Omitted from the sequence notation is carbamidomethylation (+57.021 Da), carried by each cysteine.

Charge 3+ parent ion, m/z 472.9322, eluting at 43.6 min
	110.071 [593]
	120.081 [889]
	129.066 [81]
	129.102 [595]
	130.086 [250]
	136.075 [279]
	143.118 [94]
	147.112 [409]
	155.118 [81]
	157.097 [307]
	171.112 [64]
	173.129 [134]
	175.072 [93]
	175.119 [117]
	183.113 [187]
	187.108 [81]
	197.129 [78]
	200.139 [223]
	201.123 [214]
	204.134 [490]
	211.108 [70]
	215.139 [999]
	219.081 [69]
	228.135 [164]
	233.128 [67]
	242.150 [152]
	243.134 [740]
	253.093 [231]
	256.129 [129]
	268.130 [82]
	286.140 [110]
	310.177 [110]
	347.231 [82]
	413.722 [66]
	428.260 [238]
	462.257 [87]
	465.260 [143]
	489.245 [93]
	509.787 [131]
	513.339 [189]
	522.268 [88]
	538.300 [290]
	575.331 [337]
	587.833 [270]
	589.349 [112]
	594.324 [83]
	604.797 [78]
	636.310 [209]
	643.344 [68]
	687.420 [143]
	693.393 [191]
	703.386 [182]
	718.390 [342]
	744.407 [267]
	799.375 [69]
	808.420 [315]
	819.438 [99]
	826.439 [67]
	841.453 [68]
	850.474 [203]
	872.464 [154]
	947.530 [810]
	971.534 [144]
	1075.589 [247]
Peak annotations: y(1)-18 = 129.102, y(1)-17 = 130.086, imm. Y = 136.075, y(1) = 147.112, y(2)-17 = 187.108, y(2) = 204.134, a(2) = 215.139, int(VGA) = 228.135, b(2) = 243.134, int(EVG-18) = 268.130, int(EVG) = 286.140, y(8)-18(2+) = 465.260, y(9)(2+) = 509.787, y(10)(2+) = 538.300, y(11)(2+) = 587.833, y(12)-18(2+) = 643.344, y(6) = 687.420, int(PYLRVD) = 744.407, y(7) = 850.474, y(8) = 947.530, y(10) = 1075.589
Top candidate: LEVGAPYLRVDGK
Posterior probability: 0.99
Could also be: none in contention
Precursor error: -1.8 ppm; Explained intensity: 48%; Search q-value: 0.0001; Order not fixed by the main ion series: L1-E2, L8-D11

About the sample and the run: Species listed for the study: Homo sapiens and Mus musculus. Sample details: strain: C57BL/6; material: cerebellum; genotype: wild type; extract: whole tissue lysate (8 M urea); method: Orbitrap Exploris 480. Proteolysis was carried out with trypsin. How were the ions fragmented? By HCD.